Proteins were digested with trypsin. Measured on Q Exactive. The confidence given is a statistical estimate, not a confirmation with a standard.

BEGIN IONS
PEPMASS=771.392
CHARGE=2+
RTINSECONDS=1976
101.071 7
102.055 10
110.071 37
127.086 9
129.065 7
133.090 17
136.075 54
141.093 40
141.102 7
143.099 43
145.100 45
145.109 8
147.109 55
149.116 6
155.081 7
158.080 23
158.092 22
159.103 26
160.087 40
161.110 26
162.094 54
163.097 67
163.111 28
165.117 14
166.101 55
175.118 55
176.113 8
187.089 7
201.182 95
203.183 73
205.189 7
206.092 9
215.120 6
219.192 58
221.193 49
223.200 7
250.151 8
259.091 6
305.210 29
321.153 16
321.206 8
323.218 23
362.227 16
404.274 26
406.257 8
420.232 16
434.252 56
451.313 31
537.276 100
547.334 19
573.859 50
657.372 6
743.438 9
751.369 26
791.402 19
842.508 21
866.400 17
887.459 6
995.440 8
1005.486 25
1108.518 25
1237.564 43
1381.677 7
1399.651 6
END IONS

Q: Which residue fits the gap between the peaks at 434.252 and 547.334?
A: Observed difference: 113.082. Matching residue: leucine or isoleucine (L/I). Residue mass: 113.084.

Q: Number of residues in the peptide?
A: Residues: 11.

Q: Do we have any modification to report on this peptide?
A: Yes, namely an iTRAQ 8-plex tag on the N-terminus.

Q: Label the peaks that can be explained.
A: y1+ = 175.118; y5+ = 537.276; y7+ = 751.369; y8+ = 866.400; y9+ = 995.440; y10+ = 1108.518; b1+ = 434.252; b2+ = 547.334; b4+ = 791.402; b6+ = 1005.486; y1-NH3+ = 158.092; y2-NH3+ = 321.153; a1+ = 406.257; immonium E = 102.055; immonium Y = 136.075; tag ion = 305.210

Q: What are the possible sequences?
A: (+304.21)-ELEDVDAGAYR
Posterior probability: 0.99
Other contenders: none in contention

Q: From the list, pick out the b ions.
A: b1, b2, b4 and b6.

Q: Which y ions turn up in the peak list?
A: y1, y5, y7, y8, y9 and y10.